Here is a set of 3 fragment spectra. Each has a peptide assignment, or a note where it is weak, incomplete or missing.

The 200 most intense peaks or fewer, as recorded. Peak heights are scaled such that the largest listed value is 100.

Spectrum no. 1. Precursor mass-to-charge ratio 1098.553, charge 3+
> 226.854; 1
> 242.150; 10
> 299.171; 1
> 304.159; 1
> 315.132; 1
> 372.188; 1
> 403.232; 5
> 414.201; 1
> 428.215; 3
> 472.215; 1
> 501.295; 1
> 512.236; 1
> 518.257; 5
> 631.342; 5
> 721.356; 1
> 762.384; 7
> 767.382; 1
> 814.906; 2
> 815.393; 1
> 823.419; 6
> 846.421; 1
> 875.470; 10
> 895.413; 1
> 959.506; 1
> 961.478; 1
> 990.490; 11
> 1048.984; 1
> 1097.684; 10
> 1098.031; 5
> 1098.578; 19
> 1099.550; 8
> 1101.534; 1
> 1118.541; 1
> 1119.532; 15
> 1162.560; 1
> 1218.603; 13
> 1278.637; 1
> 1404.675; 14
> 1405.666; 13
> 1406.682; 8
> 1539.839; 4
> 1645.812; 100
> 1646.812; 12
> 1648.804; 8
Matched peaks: no ion series assigned
Assignment: unidentified
Measured neutral mass: 3292.637 Da

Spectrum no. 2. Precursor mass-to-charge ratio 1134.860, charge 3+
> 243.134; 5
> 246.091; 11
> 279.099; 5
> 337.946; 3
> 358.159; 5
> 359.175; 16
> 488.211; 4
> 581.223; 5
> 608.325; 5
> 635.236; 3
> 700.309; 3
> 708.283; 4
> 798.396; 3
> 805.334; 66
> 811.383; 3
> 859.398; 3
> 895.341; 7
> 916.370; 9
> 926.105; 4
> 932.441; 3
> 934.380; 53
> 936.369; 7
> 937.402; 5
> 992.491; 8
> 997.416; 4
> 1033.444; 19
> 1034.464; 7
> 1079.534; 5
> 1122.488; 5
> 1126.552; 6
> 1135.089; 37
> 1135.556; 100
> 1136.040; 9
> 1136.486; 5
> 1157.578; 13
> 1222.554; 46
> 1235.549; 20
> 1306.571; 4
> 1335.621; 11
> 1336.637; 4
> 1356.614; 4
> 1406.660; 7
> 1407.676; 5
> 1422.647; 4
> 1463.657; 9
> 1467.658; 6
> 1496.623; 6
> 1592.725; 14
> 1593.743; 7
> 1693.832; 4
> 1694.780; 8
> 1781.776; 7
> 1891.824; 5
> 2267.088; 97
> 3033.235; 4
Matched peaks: y6 708.283; y7 805.334; y8 934.380; y9 1033.444; y11 1235.549; y13 1463.657; b2 279.099; b5 581.223; b8 895.341; b13 1496.623; b15 1694.780; y8-H2O 916.370; b6-NH3 635.236
Assignment: DYSNTAQDPQFTQVVELDLTTVEPC(cam)C(cam)SGPK via the M+3 peak, probable, 90%
Elemental formula: C144H223N37O54S2
Monoisotopic mass: 3398.5283 Da
Measured neutral mass: 3401.558 Da (M+3 peak)

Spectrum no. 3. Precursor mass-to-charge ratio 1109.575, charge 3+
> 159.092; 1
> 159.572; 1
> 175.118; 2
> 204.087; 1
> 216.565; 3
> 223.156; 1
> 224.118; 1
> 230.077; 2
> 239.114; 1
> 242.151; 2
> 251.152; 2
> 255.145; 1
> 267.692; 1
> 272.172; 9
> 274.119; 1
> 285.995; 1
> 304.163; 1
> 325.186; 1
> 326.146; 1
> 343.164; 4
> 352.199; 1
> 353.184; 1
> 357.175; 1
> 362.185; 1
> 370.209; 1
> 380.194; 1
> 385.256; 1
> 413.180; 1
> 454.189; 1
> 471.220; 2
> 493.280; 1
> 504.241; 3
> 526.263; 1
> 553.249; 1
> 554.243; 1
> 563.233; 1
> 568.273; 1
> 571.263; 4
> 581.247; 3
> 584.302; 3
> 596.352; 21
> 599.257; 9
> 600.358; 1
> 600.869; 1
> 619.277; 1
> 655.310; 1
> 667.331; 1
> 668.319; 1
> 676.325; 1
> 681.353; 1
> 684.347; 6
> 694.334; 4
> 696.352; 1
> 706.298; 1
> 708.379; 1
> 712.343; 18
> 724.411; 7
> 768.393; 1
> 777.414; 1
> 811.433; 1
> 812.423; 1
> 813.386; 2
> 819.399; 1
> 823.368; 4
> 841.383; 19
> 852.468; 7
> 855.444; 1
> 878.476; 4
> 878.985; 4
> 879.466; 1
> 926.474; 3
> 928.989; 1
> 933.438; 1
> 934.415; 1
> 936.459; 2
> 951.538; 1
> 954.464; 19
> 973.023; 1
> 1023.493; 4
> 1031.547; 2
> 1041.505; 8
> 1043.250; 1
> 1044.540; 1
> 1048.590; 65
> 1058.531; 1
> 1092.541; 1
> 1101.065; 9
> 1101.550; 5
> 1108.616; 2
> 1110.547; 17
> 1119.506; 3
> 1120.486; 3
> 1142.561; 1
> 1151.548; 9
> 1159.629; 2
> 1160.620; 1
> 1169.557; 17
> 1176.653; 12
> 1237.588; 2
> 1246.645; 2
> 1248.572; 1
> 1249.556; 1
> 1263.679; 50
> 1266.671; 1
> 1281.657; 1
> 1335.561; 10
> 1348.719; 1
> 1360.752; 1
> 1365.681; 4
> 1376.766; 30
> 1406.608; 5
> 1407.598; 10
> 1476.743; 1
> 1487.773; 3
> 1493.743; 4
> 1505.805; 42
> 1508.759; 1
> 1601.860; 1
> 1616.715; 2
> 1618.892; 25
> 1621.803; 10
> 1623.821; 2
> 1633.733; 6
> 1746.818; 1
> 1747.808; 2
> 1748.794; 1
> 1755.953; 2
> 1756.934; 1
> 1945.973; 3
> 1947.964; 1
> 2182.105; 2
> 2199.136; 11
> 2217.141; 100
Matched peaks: no ion series assigned
Assignment: no confident match
Measured neutral mass: 3325.703 Da

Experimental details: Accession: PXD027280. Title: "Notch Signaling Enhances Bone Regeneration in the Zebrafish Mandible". The sample comes from Danio rerio. The protease used was trypsin. Instrument = Q Exactive HF. Peaks come from MaxQuant's processed lists, in which most multiply charged fragments are given as 1+.